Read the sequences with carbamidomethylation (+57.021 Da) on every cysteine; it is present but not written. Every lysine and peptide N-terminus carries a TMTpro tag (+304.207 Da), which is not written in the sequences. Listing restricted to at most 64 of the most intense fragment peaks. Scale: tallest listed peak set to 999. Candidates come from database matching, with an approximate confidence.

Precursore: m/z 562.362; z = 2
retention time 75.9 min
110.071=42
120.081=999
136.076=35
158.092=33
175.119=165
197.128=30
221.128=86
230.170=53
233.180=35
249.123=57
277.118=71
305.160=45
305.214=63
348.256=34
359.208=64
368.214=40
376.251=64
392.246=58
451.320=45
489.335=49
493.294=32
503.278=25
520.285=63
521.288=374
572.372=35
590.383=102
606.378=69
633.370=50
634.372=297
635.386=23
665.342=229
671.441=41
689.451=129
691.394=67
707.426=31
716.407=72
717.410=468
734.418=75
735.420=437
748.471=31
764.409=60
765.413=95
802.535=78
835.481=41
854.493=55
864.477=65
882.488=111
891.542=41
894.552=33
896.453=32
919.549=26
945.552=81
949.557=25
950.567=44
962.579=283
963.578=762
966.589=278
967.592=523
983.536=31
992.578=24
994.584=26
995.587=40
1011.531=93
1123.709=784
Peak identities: 120.081: imm. F; 158.092: y1-NH3; 175.119: y1; 305.160: y2-NH3; 305.214: tag ion; 348.256: a1; 376.251: b1; 489.335: b2; 572.372: b3-H2O; 590.383: b3; 635.386: y5; 671.441: b4-H2O; 689.451: b4; 748.471: y6; 802.535: b5; 1123.709: precursor
Sequence: AITVLFR (very strong)
Formula: C47[13C]7H91N11[15N]2O12 | Theoretical neutral mass: 1122.7086 Da | Matched intensity: 32% | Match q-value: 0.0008 | Source protein: Sodium leak channel NALCN (Nalcn, Q6Q760) | Residues: 1378-1384 | Neutral mass: 1122.709 Da | Order not fixed by the main ion series: none

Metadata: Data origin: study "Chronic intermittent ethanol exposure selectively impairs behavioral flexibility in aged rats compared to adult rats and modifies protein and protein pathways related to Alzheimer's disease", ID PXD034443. The sample under study is from Rattus norvegicus. Sample details: material: hippocampus; time: aged (70 weeks old at start); tmt mix: ethanol gavage and water gavage rats; fraction: 23. Protease: trypsin. Acquisition instrument: Q Exactive HF.